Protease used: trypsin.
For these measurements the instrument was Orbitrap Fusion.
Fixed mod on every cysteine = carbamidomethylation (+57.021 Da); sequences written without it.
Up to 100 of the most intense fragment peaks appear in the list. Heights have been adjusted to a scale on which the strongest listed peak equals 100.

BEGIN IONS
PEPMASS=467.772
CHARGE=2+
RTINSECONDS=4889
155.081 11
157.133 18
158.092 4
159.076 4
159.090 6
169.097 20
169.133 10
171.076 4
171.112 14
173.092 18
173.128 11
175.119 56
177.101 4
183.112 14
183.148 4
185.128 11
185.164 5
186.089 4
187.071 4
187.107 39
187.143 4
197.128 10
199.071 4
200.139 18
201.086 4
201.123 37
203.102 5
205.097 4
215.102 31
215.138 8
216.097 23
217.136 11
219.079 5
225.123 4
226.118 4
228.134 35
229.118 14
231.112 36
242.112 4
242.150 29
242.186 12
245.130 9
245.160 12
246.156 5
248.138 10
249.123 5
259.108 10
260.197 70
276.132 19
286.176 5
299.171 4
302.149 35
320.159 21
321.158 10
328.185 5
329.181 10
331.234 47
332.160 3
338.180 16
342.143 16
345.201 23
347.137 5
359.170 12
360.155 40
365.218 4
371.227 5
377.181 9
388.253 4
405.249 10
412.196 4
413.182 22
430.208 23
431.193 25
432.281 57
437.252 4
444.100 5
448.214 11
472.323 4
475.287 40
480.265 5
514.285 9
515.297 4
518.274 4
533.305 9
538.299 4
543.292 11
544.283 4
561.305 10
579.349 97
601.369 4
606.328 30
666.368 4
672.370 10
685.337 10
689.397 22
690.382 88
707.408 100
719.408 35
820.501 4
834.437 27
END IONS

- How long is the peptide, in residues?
  The peptide is 9 residues long.

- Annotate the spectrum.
  y2 +LK = 260.20, y3 +A = 331.23, y4 +T = 432.28, y5 +F = 579.35, y6 +Q = 707.41, b3 +GGI = 228.13, y2-H2O = 242.19, y6-H2O = 689.40, y6-NH3 = 690.38, y6-H2O++ = 345.20, b4-H2O = 338.18, a3 = 200.14, int. TAL = 286.18, int. GIQ = 299.17, int. FTA-H2O = 302.15, int. FTA = 320.16, int. QFT-H2O = 359.17, int. QFT = 377.18

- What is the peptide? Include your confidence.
  GGIQFTALK (0.99)

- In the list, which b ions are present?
  b3.

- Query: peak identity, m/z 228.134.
  The ion at m/z 228.134 is b3, corresponding to the first 3 residues (GGI), charge 1+.

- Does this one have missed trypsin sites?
  None present.